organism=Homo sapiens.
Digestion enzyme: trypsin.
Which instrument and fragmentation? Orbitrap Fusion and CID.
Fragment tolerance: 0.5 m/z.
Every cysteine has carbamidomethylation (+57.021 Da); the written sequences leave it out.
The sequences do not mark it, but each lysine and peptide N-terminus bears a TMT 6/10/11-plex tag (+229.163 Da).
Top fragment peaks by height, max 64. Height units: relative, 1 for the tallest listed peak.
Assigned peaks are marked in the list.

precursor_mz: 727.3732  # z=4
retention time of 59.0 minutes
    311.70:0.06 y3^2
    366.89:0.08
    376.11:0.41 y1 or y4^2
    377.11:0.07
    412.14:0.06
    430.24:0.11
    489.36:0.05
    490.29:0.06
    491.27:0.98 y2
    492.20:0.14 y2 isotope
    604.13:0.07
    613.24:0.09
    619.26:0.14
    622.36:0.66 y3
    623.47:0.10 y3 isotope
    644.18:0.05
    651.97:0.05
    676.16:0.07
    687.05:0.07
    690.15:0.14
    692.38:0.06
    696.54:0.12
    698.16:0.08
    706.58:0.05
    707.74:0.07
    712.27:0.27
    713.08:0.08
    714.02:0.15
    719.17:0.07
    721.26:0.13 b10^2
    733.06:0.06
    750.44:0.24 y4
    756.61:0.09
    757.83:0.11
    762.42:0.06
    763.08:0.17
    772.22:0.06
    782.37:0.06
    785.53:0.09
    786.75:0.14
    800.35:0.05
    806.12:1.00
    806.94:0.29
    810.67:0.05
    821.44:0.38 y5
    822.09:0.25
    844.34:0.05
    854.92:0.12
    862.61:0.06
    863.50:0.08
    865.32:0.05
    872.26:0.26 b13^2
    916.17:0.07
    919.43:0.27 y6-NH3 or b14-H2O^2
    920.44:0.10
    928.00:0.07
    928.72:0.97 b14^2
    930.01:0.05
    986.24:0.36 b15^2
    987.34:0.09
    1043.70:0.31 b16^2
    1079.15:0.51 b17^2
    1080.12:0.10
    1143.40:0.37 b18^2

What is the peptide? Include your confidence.
- LCFEADLLIHEATLDDAQMDK (99%)

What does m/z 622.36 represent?
m/z 622.36 represents y3, namely the last 3 residues (MDK), charge 1+.

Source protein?
Zinc phosphodiesterase ELAC protein 1 (ELAC1, Q9H777), residues 265 to 285.

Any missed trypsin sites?
Count: 0.